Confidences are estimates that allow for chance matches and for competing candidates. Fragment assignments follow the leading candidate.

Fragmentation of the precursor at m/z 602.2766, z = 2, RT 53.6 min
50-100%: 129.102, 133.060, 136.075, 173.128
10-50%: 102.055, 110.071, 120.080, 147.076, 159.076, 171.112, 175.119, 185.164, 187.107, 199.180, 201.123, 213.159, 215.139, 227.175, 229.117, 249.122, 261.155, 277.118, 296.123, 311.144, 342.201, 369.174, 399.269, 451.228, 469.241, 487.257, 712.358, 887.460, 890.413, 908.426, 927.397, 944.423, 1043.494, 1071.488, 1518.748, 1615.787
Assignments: 133.060 y1 +N, 296.123 y2 +Y, 944.423 y7, 159.076 b2 +SA, 908.426 b8, 1071.488 b9 +Y, 927.397 y7-NH3, 890.413 b8-H2O, 1043.494 a9, 136.075 immonium Y
Best candidate: SATPRYMTYN (confidence 0.90)
Chemical formula: C52H78N14O17S | Calculated monoisotopic mass: 1202.5390 Da | Precursor error: -0.3 ppm | Organism: Mus musculus | Neutral mass: 1202.539 Da

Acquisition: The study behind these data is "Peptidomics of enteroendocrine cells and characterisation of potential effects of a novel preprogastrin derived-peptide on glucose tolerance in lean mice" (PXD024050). The biological source of the sample is Mus musculus. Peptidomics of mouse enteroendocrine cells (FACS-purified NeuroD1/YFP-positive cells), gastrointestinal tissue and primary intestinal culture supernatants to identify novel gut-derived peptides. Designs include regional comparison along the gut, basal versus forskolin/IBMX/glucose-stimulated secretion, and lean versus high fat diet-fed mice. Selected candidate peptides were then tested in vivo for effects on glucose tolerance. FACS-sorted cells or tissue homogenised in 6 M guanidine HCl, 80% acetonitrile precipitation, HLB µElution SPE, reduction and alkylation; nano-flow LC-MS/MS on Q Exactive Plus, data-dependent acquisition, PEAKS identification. Protease digestion: not performed.